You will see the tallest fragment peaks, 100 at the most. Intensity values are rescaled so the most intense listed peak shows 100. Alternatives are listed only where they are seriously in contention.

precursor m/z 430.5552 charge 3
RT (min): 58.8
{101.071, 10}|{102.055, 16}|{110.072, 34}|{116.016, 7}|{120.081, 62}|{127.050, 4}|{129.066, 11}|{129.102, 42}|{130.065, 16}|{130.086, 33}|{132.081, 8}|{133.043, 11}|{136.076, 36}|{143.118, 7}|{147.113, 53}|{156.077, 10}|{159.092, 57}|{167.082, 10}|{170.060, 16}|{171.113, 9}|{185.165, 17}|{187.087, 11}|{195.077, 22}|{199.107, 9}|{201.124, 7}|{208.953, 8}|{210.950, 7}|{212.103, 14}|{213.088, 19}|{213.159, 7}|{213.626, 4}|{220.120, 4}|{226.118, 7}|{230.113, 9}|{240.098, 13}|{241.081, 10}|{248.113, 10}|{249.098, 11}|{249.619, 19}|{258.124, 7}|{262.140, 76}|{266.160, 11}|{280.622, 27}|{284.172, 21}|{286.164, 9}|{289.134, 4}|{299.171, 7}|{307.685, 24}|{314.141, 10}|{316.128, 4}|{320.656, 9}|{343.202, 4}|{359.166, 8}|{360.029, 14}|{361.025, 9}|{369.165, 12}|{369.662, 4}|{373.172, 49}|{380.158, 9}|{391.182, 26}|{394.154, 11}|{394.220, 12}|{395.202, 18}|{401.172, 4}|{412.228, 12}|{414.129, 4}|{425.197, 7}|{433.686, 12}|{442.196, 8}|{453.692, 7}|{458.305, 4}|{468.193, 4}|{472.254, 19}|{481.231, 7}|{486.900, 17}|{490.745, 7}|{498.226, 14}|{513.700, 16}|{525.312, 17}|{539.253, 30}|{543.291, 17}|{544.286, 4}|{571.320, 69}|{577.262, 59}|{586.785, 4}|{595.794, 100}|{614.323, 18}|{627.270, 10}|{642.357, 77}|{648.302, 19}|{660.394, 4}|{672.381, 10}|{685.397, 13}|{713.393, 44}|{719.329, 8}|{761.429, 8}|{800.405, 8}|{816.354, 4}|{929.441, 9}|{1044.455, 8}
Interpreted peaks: y1 +K (147.113); y2 +D (262.140); y3 +E (391.182); y4 +W (577.262); y4++ (289.134); y5 +A (648.302); y6 +A (719.329); y9++ +RSD (539.253); y10++ +L (595.794); b2 +VL (213.159); b5 +RSD (571.320); b5++ (286.164); b6 +A (642.357); b7 +A (713.393); y1-H2O (129.102); y1-NH3 (130.086); y3-H2O (373.172); y3-H2O++ (187.087); y4-NH3++ (280.622); y7-H2O (816.354); y10-H2O++ (586.785); a2 (185.165); a7 (685.397); AW internal (258.124); WE internal (316.128); RSD internal (359.166); LRSD internal (472.254); E immonium (102.055); W immonium (159.092)
Best candidate: VLRSDAAWEDK
Estimated confidence: very strong
Modified residues: none
Elemental formula: C56H88N16O19
Precursor error: +2.0 ppm
Explained intensity: 52%
Cleavages seen: 8 of 10
Protein: GEL complex subunit OPTI (RAB5IF, Q9BUV8)
Position in protein: 28-38
Species: Homo sapiens
Residues the ladder does not order: R3-D5

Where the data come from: In terms of species, the sample is from Homo sapiens. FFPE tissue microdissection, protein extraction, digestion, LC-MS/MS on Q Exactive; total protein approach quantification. The sample: material: colorectal tissue, microdissected cells (FFPE); clinical group: cancer. The protein sample was treated with trypsin for digestion. Ion dissociation was performed by HCD.